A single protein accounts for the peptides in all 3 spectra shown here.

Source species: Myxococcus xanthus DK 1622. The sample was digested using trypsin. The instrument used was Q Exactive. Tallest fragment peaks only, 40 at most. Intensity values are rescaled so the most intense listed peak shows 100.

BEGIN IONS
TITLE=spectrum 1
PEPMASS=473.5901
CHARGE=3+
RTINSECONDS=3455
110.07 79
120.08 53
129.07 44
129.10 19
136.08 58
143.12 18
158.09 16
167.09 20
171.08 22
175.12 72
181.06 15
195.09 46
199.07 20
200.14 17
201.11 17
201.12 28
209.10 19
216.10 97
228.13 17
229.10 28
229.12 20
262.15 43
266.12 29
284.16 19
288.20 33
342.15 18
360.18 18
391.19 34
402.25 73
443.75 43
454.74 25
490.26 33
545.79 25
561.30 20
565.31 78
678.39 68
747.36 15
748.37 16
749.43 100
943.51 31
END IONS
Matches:
1. TNLFGHALYGAVR, probability 0.99
Fragment matches:
  749.43 y7
  216.10 b2
  110.07 imm H
  565.31 y5
  402.25 y4
  175.12 y1
  678.39 y6
  136.08 imm Y
  120.08 imm F
  195.09 internal-GH
  129.07 internal-GA
  443.75 y8++
  943.51 y9
  266.12 internal-GHA
  545.79 y10++
  167.09 internal-GH-CO
  199.07 b2-NH3
  209.10 internal-HA
  200.14 internal-NL-CO
  228.13 internal-NL
  158.09 y1-NH3

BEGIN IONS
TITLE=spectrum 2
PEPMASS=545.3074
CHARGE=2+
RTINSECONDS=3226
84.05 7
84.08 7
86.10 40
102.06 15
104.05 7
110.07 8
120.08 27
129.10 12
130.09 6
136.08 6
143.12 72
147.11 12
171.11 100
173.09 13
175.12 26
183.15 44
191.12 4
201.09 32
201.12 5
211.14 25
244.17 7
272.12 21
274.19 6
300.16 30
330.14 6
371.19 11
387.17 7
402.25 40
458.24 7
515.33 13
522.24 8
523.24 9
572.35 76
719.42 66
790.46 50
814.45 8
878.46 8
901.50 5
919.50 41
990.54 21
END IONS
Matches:
1. VAEAFGLGAVR, probability 0.99
Fragment matches:
  171.11 b2
  572.35 y6
  143.12 a2
  719.42 y7
  790.46 y8
  919.50 y9
  402.25 y4
  86.10 imm L/I
  201.09 internal-AE
  300.16 b3
  120.08 imm F
  175.12 y1
  990.54 y10
  272.12 internal-AEA
  102.06 imm E
  515.33 y5
  173.09 internal-AE-CO
  371.19 b4
  84.05 imm E-H2O
  274.19 y2
  901.50 y9-H2O

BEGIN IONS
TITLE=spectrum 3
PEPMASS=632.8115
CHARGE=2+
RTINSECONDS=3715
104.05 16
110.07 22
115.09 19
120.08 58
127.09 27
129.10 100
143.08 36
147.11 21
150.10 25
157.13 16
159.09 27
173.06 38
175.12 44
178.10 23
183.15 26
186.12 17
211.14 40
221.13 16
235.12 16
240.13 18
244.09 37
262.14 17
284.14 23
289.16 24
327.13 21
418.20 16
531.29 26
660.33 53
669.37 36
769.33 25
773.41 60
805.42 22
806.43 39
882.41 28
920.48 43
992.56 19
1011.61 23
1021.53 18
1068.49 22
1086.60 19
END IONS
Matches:
1. DGATFLELEGGR, probability 0.99
Fragment matches:
  773.41 y7
  120.08 imm F
  660.33 y6
  175.12 y1
  920.48 y8
  173.06 b2
  244.09 b3
  531.29 y5
  289.16 y3
  327.13 b4-H2O
  1021.53 y9
  418.20 y4

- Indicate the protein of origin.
  Homoserine kinase (thrB, Q1D9D0).

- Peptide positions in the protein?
  VAEAFGLGAVR (15-25), DGATFLELEGGR (86-97), TNLFGHALYGAVR (263-275).

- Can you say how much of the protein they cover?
  The peptides cover 36 of the 323 residues, i.e. 11%.